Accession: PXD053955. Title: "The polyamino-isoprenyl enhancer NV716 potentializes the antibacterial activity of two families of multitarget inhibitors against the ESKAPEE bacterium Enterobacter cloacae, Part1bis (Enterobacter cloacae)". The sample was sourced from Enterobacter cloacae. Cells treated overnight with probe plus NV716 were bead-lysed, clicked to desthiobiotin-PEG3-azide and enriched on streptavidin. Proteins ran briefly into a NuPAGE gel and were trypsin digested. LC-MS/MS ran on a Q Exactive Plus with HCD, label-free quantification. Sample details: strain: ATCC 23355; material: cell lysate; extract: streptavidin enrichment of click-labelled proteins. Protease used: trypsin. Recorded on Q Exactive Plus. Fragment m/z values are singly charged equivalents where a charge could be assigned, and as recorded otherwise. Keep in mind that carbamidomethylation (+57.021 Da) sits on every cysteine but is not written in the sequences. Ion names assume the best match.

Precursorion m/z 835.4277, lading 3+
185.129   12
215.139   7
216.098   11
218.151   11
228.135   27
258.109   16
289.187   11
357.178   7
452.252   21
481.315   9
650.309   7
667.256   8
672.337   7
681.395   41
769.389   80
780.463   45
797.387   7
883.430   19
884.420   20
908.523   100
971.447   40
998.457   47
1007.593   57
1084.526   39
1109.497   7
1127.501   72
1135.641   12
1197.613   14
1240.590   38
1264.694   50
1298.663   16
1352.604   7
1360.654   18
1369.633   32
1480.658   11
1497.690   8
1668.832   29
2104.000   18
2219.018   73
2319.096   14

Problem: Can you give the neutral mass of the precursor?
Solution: From (m/z − 1.00728) × 3 we get 2503.261 Da.

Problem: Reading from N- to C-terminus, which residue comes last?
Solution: Lysine, i.e. K.

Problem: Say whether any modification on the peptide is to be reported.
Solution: Negative.

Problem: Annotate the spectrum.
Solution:
  218.151 y2
  289.187 y3
  452.252 y4
  672.337 y6
  769.389 y7
  883.430 y8
  998.457 y9
  1127.501 y10
  1240.590 y11
  1369.633 y12
  1497.690 y13
  481.315 b5
  681.395 b7
  780.463 b8
  908.523 b9
  1007.593 b10
  1135.641 b11
  1264.694 b12
  1109.497 y10-H2O
  1352.604 y12-NH3
  1480.658 y13-NH3
  185.129 internal LA
  228.135 internal VQ
  258.109 internal QE
  357.178 internal EVQ

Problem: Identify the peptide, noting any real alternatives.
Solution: KPLAAAEVQVQEIEDNPGYYAAK (99%)

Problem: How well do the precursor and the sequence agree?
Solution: Compared with the calculated m/z (835.4271), the error amounts to +0.7 ppm.